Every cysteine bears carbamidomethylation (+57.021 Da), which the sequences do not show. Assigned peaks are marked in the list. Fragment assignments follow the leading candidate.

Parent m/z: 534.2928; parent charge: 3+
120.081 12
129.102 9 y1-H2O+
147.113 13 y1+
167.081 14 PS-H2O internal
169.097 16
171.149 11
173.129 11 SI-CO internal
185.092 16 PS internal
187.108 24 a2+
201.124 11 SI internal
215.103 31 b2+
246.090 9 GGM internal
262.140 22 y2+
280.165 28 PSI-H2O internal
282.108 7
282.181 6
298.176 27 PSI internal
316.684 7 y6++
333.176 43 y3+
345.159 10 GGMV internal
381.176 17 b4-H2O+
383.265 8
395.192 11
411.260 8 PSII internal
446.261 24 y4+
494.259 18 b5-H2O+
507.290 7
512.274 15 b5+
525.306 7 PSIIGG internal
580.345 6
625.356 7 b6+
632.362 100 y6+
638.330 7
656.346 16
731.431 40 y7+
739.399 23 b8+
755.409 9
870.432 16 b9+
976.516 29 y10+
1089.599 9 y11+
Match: VDPSIIGGMVVSIADK (high)
Mods: none | Calculated monoisotopic mass: 1599.8542 Da | Matched intensity: 84% | Source protein: Oligomycin sensitivity conferral protein (PSYICH_LOCUS4849, A0A9P0CPJ2) | Location: 173-188 | Protein's organism: Psylliodes chrysocephalus | Precursor neutral mass: 1599.857 Da

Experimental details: Source species: Psylliodes chrysocephalus. Proteins were proteolysed with trypsin. Note that the data were acquired on Q Exactive with HCD fragmentation.